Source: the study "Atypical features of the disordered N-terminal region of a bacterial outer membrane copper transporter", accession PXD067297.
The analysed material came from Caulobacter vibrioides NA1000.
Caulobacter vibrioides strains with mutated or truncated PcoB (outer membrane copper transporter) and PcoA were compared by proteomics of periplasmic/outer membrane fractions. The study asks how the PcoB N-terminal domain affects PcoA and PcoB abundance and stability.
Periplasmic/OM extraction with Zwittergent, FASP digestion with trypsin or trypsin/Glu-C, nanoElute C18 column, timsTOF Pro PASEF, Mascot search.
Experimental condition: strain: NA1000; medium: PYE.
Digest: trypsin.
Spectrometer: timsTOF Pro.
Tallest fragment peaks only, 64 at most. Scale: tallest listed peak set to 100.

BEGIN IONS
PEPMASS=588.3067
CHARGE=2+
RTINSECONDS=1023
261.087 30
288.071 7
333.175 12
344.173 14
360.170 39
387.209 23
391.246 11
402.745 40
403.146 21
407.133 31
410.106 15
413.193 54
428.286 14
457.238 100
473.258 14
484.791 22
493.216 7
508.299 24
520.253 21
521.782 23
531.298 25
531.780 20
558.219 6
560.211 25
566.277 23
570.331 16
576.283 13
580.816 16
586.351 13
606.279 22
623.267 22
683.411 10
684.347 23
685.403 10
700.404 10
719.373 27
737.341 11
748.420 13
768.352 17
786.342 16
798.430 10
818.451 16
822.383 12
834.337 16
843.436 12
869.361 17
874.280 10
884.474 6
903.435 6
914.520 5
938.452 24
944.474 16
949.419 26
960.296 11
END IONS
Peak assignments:
333.175 → y3+
493.216 → y4+
719.373 → y6+
818.451 → y7+
457.238 → b5+
570.331 → b6+
683.411 → b7+
843.436 → b8+
521.782 → b10++
360.170 → internal C[Carbamidomethyl]KA
Interpretation: GGKDVLIC[Carbamidomethyl]KAD
Confidence: 0.99
Modified residues: carbamidomethylation on C8
Chemical formula: C49H86N14O17S
Calculated monoisotopic mass: 1174.6016 Da
Explained intensity: 25%
Backbone bonds with an ion: 6 of 10
Protein: Uncharacterized protein (CCNA_02219, A0A0H3C9A3)
Protein positions: 252-262
Species: Caulobacter vibrioides
Precursor neutral mass: 1174.599 Da